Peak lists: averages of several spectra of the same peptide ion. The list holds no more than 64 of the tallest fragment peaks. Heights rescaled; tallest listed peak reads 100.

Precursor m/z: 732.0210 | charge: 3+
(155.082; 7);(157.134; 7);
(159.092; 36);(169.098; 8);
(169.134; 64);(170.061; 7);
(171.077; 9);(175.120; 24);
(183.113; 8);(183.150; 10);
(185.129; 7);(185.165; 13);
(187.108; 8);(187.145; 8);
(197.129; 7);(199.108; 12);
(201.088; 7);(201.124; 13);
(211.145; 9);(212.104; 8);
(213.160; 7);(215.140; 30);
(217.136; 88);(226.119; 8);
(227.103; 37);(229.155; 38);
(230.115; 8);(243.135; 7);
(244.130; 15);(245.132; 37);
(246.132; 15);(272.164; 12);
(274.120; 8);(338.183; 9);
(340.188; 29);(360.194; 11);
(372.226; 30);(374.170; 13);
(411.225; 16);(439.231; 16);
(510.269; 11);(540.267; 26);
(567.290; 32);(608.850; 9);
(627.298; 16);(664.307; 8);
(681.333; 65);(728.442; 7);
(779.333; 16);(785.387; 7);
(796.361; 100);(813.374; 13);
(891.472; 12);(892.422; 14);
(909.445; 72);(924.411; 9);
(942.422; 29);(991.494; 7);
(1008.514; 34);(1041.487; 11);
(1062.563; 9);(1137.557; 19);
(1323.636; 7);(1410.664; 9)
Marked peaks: 175.120 y1 +R, 338.183 y2 +Y, 439.231 y3 +T, 510.269 y4 +A, 567.290 y5 +G, 681.333 y6 +N, 796.361 y7 +D, 909.445 y8 +L, 1008.514 y9 +V, 1137.557 y10 +E, 1323.636 y11 +W, 1410.664 y12 +S, 245.132 b2 +LM, 664.307 y6-NH3, 779.333 y7-NH3, 892.422 y8-NH3, 991.494 y9-NH3, 217.136 a2, 157.134 LA-CO internal, 185.129 LA internal, 185.165 VL-CO internal, 199.108 PE-CO internal, 201.088 AE internal, 212.104 GAT-H2O internal, 213.160 VL internal, 215.140 EL-CO internal, 227.103 PE internal, 230.115 GAT internal, 243.135 EL internal, 274.120 SW internal, 340.188 PEL internal, 411.225 PELA internal, 540.267 PELAE internal, 627.298 PELAES internal, 159.092 imm(W), 246.132 b2 iso1
Plausible peptides: {"LMPELAESWEVLDNGATYR": 0.99}
Modifications: none
Bonds covered: 13 of 18
Protein: Probable ABC transporter periplasmic-binding protein SapA (sapA, Q47622)
Taxon: Escherichia coli
Order not fixed by the main ion series: L1-M2, P3-E7

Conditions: The sample originates from Escherichia coli. Peptide fragmentation: HCD.